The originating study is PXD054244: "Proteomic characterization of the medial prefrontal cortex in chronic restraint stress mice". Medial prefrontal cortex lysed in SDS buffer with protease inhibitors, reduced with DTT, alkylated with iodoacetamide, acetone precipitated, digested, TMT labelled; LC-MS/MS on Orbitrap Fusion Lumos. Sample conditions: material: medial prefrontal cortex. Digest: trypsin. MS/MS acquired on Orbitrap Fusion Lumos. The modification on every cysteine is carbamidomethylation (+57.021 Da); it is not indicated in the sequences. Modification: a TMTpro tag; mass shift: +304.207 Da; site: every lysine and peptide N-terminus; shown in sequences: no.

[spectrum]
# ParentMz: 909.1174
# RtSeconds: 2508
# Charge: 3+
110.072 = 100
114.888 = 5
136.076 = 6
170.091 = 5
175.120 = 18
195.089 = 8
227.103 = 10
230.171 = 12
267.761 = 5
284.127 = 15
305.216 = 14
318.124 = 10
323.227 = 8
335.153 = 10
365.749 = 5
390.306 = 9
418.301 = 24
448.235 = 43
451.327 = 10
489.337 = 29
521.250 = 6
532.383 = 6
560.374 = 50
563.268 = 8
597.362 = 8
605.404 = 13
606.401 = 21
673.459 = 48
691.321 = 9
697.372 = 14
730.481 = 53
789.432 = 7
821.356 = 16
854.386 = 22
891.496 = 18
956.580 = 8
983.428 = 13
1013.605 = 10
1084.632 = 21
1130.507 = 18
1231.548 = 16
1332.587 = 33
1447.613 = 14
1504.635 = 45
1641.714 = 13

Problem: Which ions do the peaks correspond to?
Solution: 175.12 y1, 335.15 y2, 448.24 y3, 563.27 y4, 691.32 y5, 854.39 y6, 983.43 y7, 1130.51 y8, 1231.55 y9, 1332.59 y10, 1447.61 y11, 1504.64 y12, 1641.71 y13, 821.36 y13(2+), 418.30 b1, 489.34 b2, 560.37 b3, 673.46 b4, 730.48 b5, 956.58 b7, 1013.61 b8, 1084.63 b9, 697.37 b12(2+), 318.12 y2-NH3, 390.31 a1, 532.38 a3, 195.09 internal HG, 227.10 internal PE, 284.13 internal GPE, 110.07 imm. H, 136.08 imm. Y, 305.22 tag ion

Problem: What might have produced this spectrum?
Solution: LAALGPEGAHGDTTFEYQDLCR [99%]

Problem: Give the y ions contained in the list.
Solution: y1, y2, y3, y4, y5, y6, y7, y8, y9, y10, y11, y12 and y13.

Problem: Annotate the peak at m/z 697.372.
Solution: m/z: 697.372 | Ion: b12(2+) | Description: the first 12 residues (LAALGPEGAHGD), charge 2+

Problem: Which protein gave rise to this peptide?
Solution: Receptor-type tyrosine-protein phosphatase-like N (Ptprn, Q60673), residues 612 to 633.

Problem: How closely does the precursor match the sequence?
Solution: Against the calculated m/z of 909.1119, the error is +6.1 ppm.